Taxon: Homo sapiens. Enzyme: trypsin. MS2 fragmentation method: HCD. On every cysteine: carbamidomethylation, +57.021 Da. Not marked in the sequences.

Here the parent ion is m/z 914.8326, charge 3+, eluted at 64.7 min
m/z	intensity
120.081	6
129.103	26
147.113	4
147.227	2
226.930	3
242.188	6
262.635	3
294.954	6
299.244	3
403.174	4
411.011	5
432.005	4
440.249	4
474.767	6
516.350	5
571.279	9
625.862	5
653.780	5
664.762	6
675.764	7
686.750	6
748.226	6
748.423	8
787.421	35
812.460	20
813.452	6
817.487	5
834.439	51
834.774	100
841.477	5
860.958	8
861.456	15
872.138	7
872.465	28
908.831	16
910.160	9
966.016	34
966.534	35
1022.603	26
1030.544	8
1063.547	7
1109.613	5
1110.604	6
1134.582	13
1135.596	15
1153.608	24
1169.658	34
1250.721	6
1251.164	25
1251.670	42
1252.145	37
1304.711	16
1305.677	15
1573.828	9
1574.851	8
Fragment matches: 147.113 (y1); 516.350 (y4); 817.487 (y7); 474.767 (y8 2+); 1063.547 (y9); 1134.582 (y10); 1304.711 (y12); 1573.828 (y15); 787.421 (y15 2+); 860.958 (y16 2+); 966.016 (y18 2+); 1030.544 (y19 2+); 1251.164 (y24 2+); 834.439 (y24 3+); 872.138 (y25 3+); 242.188 (b2); 812.460 (b8); 1022.603 (b10); 1169.658 (b11); 748.423 (b15 2+); 129.103 (y1-H2O); 908.831 (precursor-H2O 3+); 571.279 (PVSSAQ[Deamidated] internal); 120.081 (Imm-F); 834.774 (y24 3+ 13C); 861.456 (y16 2+ 13C); 1251.670 (y24 2+ 13C)
Suggested sequence: KLPVSSAQ[Deamidated]PLFPTAGLADMTAELQKK
Assignment confidence: near certain
Not ruled out: none close
Modified residues: deamidation on Q8
Molecular formula: C123H204N30O38S
Calculated monoisotopic mass: 2741.4674 Da
Precursor mass error: +3.1 ppm
Intensity explained: 67%
Bond coverage: 14 of 25
Species: Homo sapiens
Residues the ladder does not order: P3-A7, P9-L10, P12-A14, T20-E22, L23-K25